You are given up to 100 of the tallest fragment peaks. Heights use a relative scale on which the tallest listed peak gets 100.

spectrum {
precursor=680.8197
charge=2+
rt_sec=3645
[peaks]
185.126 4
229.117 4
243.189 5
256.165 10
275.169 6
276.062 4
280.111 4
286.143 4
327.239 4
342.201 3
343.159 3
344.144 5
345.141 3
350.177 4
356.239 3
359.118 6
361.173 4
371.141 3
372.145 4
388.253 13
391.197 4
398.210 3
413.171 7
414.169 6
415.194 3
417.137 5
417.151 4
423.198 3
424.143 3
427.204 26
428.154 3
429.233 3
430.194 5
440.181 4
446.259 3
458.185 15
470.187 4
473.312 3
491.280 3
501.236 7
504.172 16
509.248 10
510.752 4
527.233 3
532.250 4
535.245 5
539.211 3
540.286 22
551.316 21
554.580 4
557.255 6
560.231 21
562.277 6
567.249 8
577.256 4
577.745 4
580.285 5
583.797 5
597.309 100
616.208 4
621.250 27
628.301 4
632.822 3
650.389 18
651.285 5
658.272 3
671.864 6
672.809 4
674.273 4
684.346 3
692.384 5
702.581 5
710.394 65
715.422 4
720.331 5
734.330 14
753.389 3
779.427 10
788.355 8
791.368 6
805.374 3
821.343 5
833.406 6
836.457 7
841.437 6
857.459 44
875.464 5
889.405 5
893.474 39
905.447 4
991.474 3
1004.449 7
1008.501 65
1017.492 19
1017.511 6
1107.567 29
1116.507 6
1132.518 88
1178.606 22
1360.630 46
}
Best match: DIDC[Carbamidomethyl]FLGLHDR (99%)
PTMs: carbamidomethylation on C4; Formula: C58H89N17O19S; Calculated monoisotopic mass: 1359.6241 Da; Precursor mass error: +0.5 ppm; Intensity explained: 43%; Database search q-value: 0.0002; Measured neutral mass: 1359.625 Da; Order not shown by the fragments: D1-I2, H9-R11
Peak identities:
229.117  b_2
344.144  b_3
423.198  GLHD internal
427.204  y_3
429.233  y_7^2
504.172  b_4
509.248  y_8^2
540.286  y_4
580.285  y_5-17
597.309  y_5
692.384  y_6-18
710.394  y_6
821.343  b_7
857.459  y_7
1017.492  y_8
1132.518  y_9
1360.630  p

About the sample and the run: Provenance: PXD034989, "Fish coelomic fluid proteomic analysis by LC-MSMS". Enzyme: trypsin. Instrument = timsTOF Pro.